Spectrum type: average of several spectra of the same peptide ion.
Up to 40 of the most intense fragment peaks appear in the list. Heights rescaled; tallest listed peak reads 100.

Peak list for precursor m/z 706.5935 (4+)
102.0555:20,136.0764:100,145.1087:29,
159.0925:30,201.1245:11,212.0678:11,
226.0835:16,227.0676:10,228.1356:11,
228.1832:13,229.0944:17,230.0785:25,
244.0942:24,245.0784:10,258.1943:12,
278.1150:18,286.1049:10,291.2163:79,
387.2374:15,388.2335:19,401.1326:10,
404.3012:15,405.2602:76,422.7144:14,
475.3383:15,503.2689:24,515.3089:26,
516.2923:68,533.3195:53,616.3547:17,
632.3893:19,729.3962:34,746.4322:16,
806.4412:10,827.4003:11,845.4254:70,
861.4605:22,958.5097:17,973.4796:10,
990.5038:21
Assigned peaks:
291.22 → y(1) +K(itraq4)
405.26 → y(2) +N
533.32 → y(3) +Q
632.39 → y(4) +V
746.43 → y(5) +N
861.46 → y(6) +D
990.50 → y(7) +E
258.19 → b(1) +(itraq4)-I
387.24 → b(2) +E
729.40 → b(5) +DIN
388.23 → y(2)-NH3
515.31 → y(3)-H2O
516.29 → y(3)-NH3
973.48 → y(7)-NH3
827.40 → b(6)-NH3
226.08 → internal NE-H2O
227.07 → internal ED-H2O
228.14 → internal IN
229.09 → internal NN
230.08 → internal ND
244.09 → internal NE
245.08 → internal ED
278.12 → internal YN
102.06 → immonium E
136.08 → immonium Y
145.11 → whole tag
Possible peptides:
* (itraq4)-IEDINDIYNEENNLEDNVQNK(itraq4): 99%
Share of listed intensity explained: 74%; Order not shown by the fragments: D3-N5, D6-L14

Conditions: The sample comes from Plasmodium falciparum. Fragmentation mode: HCD.